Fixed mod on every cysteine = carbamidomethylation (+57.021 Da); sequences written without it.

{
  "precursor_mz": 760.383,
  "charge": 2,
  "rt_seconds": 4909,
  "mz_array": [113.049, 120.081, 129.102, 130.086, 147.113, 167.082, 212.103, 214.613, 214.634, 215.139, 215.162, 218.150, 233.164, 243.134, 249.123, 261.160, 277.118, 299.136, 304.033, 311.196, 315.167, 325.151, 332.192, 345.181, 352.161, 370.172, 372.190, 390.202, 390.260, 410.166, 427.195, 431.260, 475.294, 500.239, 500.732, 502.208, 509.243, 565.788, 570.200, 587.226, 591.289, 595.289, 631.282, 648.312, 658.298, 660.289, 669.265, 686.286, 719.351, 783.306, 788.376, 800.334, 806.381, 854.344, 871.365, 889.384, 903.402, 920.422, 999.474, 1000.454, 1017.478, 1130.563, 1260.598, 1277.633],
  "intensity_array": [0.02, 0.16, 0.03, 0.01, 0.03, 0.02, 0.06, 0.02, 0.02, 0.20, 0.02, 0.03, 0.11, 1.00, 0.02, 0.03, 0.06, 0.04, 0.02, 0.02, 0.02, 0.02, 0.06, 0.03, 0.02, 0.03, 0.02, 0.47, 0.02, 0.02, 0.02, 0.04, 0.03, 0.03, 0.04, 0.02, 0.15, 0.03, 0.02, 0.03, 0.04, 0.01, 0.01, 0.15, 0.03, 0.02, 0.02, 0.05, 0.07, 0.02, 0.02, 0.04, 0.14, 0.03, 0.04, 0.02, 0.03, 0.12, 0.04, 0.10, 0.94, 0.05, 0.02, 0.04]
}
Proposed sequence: IEFLPNSAGCVNAK
Estimated confidence: 99%
Other possibilities: none
Matched intensity: 89%
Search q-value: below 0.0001
Observed mass: 1518.751 Da
Residues whose order the peaks leave open: I1-E2
Ions assigned: 120.081 (imm F); 129.102 (y1-18); 130.086 (y1-17); 147.113 (y1); 212.103 (internal PN); 215.139 (a2); 218.150 (y2); 233.164 (internal FL-28); 243.134 (b2); 249.123 (internal EF-28); 261.160 (internal FL); 277.118 (internal EF); 299.136 (internal PNS); 315.167 (y3-17); 332.192 (y3); 370.172 (internal PNSA); 372.190 (b3-18); 390.202 (b3); 427.195 (internal PNSAG); 431.260 (y4); 500.239 (y10-18^2+); 500.732 (y10-17^2+); 509.243 (y10^2+); 565.788 (y11^2+); 587.226 (internal PNSAGC); 591.289 (y5); 631.282 (y6-17); 648.312 (y6); 719.351 (y7); 788.376 (y8-18); 806.381 (y8); 903.402 (y9-17); 920.422 (y9); 999.474 (y10-18); 1000.454 (y10-17); 1017.478 (y10); 1130.563 (y11); 1260.598 (y12-17); 1277.633 (y12)

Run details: Sample organism: Helicobacter cinaedi CCUG 18818 = ATCC BAA-847. Experimental condition: strain: ATCC BAA-847. Enzymatic digestion was performed using trypsin. The instrument used was Q Exactive HF.